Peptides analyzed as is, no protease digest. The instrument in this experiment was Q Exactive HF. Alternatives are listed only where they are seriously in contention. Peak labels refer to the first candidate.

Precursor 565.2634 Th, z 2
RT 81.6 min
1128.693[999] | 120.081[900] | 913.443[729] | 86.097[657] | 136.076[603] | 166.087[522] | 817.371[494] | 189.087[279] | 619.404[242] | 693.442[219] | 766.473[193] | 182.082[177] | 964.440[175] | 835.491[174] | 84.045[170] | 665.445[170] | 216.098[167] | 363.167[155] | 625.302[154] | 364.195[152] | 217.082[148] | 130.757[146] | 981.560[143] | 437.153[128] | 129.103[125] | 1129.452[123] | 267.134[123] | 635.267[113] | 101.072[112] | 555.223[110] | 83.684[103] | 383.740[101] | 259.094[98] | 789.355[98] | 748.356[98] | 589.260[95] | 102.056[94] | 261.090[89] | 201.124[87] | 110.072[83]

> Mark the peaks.
166.087	y1 +F
913.443	y7
217.082	b2 +SE
589.260	b5 +SER
817.371	b7 +VE
964.440	b8 +F
189.087	a2
84.045	imm(E-H2O)
102.056	imm(E)
120.081	imm(F)

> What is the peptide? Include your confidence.
SESERVEFF
Confidence in the match: 98%

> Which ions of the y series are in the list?
y1 and y7.